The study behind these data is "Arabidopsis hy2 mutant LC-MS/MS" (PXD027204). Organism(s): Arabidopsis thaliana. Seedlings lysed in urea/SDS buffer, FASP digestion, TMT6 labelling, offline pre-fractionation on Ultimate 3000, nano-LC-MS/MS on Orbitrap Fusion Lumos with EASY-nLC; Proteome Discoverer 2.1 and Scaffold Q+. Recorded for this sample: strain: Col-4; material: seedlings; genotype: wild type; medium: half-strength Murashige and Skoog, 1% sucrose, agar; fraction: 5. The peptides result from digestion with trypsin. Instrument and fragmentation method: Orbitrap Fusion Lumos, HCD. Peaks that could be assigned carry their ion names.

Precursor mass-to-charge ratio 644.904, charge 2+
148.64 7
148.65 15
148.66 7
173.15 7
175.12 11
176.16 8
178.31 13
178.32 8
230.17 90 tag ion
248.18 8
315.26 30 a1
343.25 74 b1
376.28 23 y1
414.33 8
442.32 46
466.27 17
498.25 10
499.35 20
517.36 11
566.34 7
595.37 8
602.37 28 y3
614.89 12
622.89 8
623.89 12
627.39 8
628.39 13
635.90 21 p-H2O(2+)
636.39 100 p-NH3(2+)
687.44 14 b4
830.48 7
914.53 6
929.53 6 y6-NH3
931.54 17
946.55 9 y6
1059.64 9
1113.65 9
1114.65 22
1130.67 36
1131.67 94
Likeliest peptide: (+229.16)-LSTRPEK(+229.16) [0.60]; alternatively something unlisted [0.40]
Observed mass: 1287.793 Da